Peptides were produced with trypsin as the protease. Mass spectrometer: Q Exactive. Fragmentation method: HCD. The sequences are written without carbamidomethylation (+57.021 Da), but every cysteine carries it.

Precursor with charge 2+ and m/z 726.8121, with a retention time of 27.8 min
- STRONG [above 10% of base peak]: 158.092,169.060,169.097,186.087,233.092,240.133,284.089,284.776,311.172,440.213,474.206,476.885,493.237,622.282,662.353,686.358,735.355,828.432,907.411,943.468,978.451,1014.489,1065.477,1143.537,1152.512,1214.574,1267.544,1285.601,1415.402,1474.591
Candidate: NADSSAGDLESGSSR 0.99
Modifications: none; Chemical formula: C54H89N19O28; Monoisotopic mass: 1451.6124 Da; Error: -1.9 ppm; Matched intensity: 45%; Bonds covered: 8 of 14; Measured neutral mass: 1451.610 Da; Order taken from the database: N1-A2, G7-D8, S11-R15
Explained peaks: 907.411 (y9); 978.451 (y10); 735.355 (y7); 1267.544 (y13); 493.237 (y5); 1065.477 (y11); 158.092 (a2); 186.087 (b2); 1152.512 (y12); 622.282 (y6); 284.089 (b3-NH3); 169.060 (b2-NH3)